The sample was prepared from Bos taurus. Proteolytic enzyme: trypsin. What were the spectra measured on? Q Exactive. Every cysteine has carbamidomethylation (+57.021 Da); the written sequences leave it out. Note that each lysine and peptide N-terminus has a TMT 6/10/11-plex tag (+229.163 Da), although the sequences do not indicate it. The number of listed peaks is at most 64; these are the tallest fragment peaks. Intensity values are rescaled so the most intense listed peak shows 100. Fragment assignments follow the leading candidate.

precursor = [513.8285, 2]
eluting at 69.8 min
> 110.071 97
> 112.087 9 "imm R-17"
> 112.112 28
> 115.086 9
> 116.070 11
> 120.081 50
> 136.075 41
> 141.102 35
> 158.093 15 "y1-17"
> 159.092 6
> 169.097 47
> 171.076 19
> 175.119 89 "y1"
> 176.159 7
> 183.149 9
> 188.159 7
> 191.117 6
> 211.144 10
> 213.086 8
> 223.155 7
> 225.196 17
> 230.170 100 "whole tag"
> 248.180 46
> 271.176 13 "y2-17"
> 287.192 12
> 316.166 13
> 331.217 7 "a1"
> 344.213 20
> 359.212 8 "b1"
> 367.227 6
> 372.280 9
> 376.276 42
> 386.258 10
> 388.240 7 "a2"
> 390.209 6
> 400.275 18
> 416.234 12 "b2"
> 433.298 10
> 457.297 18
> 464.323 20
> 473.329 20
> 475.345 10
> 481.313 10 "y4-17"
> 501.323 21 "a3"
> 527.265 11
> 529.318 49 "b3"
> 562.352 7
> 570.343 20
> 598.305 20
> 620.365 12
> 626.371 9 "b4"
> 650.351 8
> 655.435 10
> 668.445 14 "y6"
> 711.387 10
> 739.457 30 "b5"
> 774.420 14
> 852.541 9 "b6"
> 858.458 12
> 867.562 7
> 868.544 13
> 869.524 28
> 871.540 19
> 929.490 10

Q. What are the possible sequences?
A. EGLPLIR
Estimated confidence: 98%
Other possibilities: none in contention

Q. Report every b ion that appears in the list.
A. b1, b2, b3, b4, b5 and b6.

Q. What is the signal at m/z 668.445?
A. The peak at m/z 668.445 is y6: the last 6 residues (GLPLIR), charge 1+.